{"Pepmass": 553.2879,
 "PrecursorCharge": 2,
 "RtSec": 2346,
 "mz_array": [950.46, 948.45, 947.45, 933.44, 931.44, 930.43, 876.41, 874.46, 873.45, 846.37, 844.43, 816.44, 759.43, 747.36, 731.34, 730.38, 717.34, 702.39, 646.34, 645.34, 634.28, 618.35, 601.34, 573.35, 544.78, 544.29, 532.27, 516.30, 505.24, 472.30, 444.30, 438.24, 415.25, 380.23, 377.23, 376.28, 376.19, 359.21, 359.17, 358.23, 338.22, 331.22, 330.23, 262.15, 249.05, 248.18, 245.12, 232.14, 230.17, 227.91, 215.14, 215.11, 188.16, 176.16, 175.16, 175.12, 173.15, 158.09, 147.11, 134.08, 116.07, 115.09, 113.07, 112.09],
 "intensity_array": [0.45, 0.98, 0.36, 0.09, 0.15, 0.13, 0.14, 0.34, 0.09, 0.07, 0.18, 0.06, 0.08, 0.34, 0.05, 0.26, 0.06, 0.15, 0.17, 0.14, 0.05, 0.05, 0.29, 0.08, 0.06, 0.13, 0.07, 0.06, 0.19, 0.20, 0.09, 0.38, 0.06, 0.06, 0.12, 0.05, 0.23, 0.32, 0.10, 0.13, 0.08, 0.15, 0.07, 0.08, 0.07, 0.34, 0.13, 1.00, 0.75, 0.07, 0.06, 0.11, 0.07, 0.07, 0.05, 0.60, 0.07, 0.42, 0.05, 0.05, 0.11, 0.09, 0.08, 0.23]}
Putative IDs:
#1 [TMT6plex]-EIEENSR 99%
PTMs: a TMT 6/10/11-plex tag on the N-terminus; Precursor error: -0.1 ppm; Intensity explained: 42%; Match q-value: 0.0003; Protein match: Pyridoxal-dependent decarboxylase domain-containing protein 1 (PDXDC1, Q6P996); Organism: Homo sapiens; Observed mass: 1104.561 Da
Ion assignments: Imm-R-NH3 112.09 | y1-NH3+ 158.09 | y1+ 175.12 | whole tag 230.17 | y2-NH3+ 245.12 | y2+ 262.15 | a1+ 331.22 | y3-NH3+ 359.17 | b1+ 359.21 | y3+ 376.19 | a2+ 444.30 | b2+ 472.30 | y4+ 505.24 | parent-NH3++ 544.78 | a3+ 573.35 | b3+ 601.34 | y5+ 634.28 | a4+ 702.39 | b4+ 730.38 | y6+ 747.36 | a5+ 816.44 | b5+ 844.43

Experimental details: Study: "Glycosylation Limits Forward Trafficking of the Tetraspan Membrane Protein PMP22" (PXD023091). The sample was taken from Homo sapiens. The sample: strain: HEK293; material: cell lysate; treatment: anti-myc co-immunoprecipitation (PMP22 bait); extract: anti-myc immunoprecipitate; method: TMT 6-plex, MudPIT LC-MS/MS. The protein sample was treated with trypsin for digestion. Fragmentation = HCD.